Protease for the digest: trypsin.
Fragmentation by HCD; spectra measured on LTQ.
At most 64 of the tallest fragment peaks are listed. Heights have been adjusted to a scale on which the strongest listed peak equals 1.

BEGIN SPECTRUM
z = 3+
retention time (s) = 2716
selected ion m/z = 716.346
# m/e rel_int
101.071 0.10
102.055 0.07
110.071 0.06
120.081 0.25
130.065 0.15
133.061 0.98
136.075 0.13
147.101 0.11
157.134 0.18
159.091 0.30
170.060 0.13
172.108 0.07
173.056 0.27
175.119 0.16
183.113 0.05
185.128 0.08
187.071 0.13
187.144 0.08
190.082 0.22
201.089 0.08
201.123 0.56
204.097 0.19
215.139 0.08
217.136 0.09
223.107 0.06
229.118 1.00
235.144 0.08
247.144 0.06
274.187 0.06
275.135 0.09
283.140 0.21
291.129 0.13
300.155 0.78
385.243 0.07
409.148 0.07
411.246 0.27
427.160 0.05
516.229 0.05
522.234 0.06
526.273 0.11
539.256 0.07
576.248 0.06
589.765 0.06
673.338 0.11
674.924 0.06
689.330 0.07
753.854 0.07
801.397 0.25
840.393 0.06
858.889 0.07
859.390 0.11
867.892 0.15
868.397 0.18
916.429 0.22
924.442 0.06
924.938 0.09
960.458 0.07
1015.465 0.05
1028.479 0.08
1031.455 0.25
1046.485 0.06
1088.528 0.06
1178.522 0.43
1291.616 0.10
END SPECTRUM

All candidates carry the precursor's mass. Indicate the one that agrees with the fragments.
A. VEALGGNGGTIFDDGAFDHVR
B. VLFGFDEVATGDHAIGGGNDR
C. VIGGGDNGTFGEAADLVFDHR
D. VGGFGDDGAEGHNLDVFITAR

A
Matching the b and y ions to the spectrum gives 17 for A, 1 for B, 2 for C and 1 for D.

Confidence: 99%
Labelled peaks:
175.12 → y1+
274.19 → y2+
411.25 → y3+
526.27 → y4+
673.34 → y5+
801.40 → y7+
916.43 → y8+
1031.46 → y9+
516.23 → y9++
1178.52 → y10+
589.77 → y10++
1291.62 → y11+
753.85 → y14++
867.89 → y17++
924.44 → y18++
229.12 → b2+
300.16 → b3+
858.89 → y17-H2O++
859.39 → y17-NH3++
1015.47 → y20-H2O++
201.12 → a2+
157.13 → internal AL-CO
173.06 → internal DG
185.13 → internal AL
187.14 → internal TI-CO
201.09 → internal EA
215.14 → internal TI
102.06 → E immonium
110.07 → H immonium
120.08 → F immonium
868.40 → y17++ iso1
924.94 → y18++ iso1